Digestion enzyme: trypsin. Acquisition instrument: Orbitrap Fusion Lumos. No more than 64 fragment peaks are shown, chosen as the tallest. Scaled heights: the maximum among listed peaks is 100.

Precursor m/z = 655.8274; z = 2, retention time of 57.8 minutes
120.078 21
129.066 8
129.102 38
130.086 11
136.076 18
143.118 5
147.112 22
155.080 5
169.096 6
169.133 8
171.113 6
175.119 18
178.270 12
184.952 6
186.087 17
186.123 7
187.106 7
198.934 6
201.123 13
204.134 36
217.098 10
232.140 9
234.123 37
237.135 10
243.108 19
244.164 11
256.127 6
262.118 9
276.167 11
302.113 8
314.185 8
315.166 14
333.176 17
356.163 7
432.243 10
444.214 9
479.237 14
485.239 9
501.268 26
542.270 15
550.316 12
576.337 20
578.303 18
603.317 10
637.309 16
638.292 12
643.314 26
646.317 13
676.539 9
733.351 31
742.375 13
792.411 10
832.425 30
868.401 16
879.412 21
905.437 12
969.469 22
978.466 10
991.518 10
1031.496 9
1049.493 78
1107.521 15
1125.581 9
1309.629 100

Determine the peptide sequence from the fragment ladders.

Precursor m/z 655.8274 at 2+ works out to 1309.640 Da neutral mass.

Beginning at water plus a proton (19.018), read the y ions from the C-terminus:
y1 147.112: +128.094 = K
y2 204.134: +57.022 = G
y3 333.176: +129.042 = E
y4 432.243: +99.067 = V
y6 733.351: +301.108 = a mass that would fit D + W
y7 832.425: +99.074 = V
y8 969.469: +137.044 = H
Taking the last y ion from MH+ leaves 341.18 = a gap that this step does not resolve

b ions in order from the N-terminus, measured from a proton (1.007):
b2 186.087: +185.080 = a mass that would fit A + N, or G + Q
b3 243.108: +57.021 = G
b5 479.237: +236.129 = a mass that would fit H + V
b6 578.303: +99.066 = V
b8 879.412: +301.109 = a mass that would fit D + W
b9 978.466: +99.054 = V
b10 1107.521: +129.055 = E
Whole peptide (MH+, less water) minus the last b ion: 185.12 = a mass that would fit G + K

b 243.108 plus y 969.469 differs from the neutral mass plus two protons by 99.08 = V

Partial sequence: <185.080>GVHV<301.109>VEGK.

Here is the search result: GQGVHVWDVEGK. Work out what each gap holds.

GQ weighs 185.080, for the gap of 185.080.
WD weighs 301.106, for the gap of 301.109.
Calculated mass 1309.641 Da; observed 1309.640 Da.

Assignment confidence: 0.99
Peaks accounted for: y1-H2O at 129.102 | y2 at 204.134 | y6 at 733.351 | y7 at 832.425 | y1 at 147.112 | y8 at 969.469 | b8 at 879.412 | b3 at 243.108 | b6 at 578.303 | y3 at 333.176 | b2 at 186.087 | b10 at 1107.521 | b5 at 479.237 | y3-H2O at 315.166 | y1-NH3 at 130.086 | y4 at 432.243 | b9 at 978.466 | y8(2+) at 485.239 | y10 at 1125.581 | y2-NH3 at 187.106 | y2-H2O at 186.123